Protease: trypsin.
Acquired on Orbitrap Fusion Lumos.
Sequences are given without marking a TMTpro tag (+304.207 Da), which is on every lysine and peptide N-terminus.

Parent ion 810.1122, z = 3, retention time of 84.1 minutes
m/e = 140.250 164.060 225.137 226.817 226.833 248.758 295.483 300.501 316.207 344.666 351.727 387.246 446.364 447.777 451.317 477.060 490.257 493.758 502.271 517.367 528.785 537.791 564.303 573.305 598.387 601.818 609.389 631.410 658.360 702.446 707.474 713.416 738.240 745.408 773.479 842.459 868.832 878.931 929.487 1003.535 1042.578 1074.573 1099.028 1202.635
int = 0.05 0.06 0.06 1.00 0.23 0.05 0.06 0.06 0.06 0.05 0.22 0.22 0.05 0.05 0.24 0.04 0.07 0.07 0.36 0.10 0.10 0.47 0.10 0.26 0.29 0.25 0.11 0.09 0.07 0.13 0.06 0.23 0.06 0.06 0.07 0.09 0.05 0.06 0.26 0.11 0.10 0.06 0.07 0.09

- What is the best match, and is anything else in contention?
  1) IVNAADDAAGLAISEN(deam)FK [very high]

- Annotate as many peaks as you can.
  * 598.387 = y2
* 929.487 = y5
* 451.317 = y1
* 713.416 = y3
* 702.446 = b4
* 1003.535 = b7
* 517.367 = b2
* 1042.578 = y6
* 631.410 = b3
* 1202.635 = b10
* 842.459 = y4
* 773.479 = b5
* 1074.573 = b8

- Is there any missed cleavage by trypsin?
  No missed sites.

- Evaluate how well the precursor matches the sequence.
  The deviation from the calculated m/z of 810.1120 is +0.2 ppm.